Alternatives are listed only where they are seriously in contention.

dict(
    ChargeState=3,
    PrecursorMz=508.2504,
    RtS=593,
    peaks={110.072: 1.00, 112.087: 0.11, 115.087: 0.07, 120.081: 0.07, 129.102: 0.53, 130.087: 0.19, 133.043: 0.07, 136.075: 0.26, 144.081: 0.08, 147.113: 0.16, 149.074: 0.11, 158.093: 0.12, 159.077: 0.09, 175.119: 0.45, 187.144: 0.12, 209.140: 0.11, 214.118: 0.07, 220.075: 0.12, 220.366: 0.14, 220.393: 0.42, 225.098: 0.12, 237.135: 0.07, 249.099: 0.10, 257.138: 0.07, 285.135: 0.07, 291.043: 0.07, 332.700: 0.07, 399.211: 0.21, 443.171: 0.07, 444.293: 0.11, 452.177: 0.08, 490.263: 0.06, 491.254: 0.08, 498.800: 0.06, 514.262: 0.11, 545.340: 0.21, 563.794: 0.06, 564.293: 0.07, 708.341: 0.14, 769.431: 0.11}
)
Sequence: MQHVYRPPDHSR
Confidence in the match: 0.90
Mods: none
Theoretical neutral mass: 1521.7259 Da
Precursor mass error: +2.3 ppm
Matched intensity: 41%
Backbone bonds with an ion: 5 of 11
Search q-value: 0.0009
Taxon: Saccharomyces cerevisiae
Peak annotations: imm H (110.072) | y1 (175.119) | imm Y (136.075) | y3 (399.211) | y6 (708.341) | y1-NH3 (158.093) | imm R-NH3 (112.087) | y8++ (514.262) | y9++ iso1 (564.293) | y9++ (563.794)

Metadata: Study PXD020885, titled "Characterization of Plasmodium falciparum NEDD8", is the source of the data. This one is from Saccharomyces cerevisiae. Recorded for this sample: strain: BY4741; material: anti-HA immunoprecipitate of cell lysate; genotype: rub1 deletion expressing HA-tagged P. falciparum NEDD8; treatment: anti-HA immunoprecipitation; medium: YPD; extract: in-gel tryptic digest. enzyme=trypsin. Instrument: Q Exactive HF, HCD.